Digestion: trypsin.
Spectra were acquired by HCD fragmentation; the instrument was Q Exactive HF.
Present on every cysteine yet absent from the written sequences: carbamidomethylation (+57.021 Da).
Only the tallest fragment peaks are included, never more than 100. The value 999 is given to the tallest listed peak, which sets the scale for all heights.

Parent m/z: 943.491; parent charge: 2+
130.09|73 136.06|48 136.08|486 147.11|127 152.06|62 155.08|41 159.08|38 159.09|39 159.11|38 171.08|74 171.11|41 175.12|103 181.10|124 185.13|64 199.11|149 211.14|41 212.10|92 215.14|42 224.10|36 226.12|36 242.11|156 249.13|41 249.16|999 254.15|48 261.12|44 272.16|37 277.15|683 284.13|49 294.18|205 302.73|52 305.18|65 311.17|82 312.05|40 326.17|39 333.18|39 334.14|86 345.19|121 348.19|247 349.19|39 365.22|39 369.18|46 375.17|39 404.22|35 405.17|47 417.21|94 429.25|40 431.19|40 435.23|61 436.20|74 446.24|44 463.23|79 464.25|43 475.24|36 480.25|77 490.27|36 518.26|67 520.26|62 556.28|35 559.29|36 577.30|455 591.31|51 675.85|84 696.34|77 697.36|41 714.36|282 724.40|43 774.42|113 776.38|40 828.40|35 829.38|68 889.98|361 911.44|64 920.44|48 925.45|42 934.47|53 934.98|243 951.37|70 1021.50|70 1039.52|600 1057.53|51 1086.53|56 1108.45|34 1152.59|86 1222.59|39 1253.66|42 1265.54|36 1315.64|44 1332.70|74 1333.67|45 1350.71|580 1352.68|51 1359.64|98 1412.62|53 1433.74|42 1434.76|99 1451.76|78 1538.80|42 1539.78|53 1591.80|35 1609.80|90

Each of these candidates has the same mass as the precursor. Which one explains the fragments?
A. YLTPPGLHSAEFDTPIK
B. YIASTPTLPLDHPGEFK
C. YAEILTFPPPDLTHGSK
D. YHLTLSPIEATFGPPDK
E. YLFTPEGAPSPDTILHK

Selected: B, YIASTPTLPLDHPGEFK.

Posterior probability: 0.99
Fragment annotation: [(249.16, "a(2)"), (277.15, "b(2)"), (1039.52, "y(9)"), (1350.71, "y(12)"), (136.08, "imm. Y"), (577.30, "y(5)"), (714.36, "y(6)"), (348.19, "b(3)"), (934.98, "precursor-NH3^2"), (294.18, "y(2)"), (199.11, "internal TP"), (147.11, "y(1)"), (181.10, "internal TP-H2O"), (417.21, "b(4)-H2O"), (1609.80, "y(15)"), (334.14, "internal GEF"), (1152.59, "y(10)"), (675.85, "y(12)^2"), (463.23, "y(8)-NH3^2"), (1451.76, "y(13)"), (480.25, "y(4)"), (696.34, "y(6)-H2O"), (1332.70, "y(12)-H2O"), (130.09, "y(1)-NH3"), (1021.50, "y(9)-H2O"), (829.38, "y(7)"), (518.26, "b(5)-H2O"), (185.13, "internal IA"), (520.26, "y(9)^2"), (435.23, "b(4)"), (934.47, "precursor-H2O^2"), (284.13, "internal PGE"), (1333.67, "y(12)-NH3"), (925.45, "y(8)-NH3"), (1433.74, "y(13)-H2O"), (215.14, "internal TL"), (1253.66, "y(11)"), (1538.80, "y(14)"), (171.11, "internal TP-CO"), (211.14, "internal LP"), (155.08, "internal PG"), (326.17, "internal PLD"), (159.08, "internal AS"), (559.29, "y(5)-H2O"), (1591.80, "y(15)-H2O")]